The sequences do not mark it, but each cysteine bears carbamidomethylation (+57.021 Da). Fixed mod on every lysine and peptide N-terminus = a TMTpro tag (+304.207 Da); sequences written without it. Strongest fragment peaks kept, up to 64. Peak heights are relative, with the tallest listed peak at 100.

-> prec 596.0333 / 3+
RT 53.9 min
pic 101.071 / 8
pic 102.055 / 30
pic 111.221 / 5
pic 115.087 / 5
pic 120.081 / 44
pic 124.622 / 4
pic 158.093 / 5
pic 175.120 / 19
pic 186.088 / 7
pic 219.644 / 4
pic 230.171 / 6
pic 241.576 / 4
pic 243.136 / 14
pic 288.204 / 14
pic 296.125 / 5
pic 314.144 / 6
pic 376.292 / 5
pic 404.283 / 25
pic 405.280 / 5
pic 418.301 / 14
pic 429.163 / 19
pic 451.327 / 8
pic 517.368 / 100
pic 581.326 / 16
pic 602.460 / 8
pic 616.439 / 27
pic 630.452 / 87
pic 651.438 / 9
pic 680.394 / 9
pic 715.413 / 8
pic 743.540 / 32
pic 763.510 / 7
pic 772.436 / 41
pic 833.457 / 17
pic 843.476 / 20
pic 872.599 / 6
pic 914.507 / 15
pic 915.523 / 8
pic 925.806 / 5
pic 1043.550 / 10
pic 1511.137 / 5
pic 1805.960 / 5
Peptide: VLILEAAGGQIELR (prob. 0.99)
PTMs: only the fixed ones
Elemental formula: C74[13C]7H141N19[15N]2O23
Precursor mass error: +5.4 ppm
Intensity explained: 65%
Protein's organism: Mus musculus
Residues the ladder does not order: G9-E12
Interpreted peaks:
517.368: b2
630.452: b3
772.436: y7
743.540: b4
102.055: imm(E)
404.283: b1
843.476: y8
175.120: y1
914.507: y9
288.204: y2
243.136: int(LE)
1043.550: y10
715.413: y6
602.460: a3
101.071: imm(Q)
186.088: int(GQ)
158.093: y1-NH3
376.292: a1

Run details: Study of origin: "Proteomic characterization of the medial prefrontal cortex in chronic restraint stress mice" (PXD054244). organism=Mus musculus. Protease: trypsin. Acquisition was done on Orbitrap Fusion Lumos.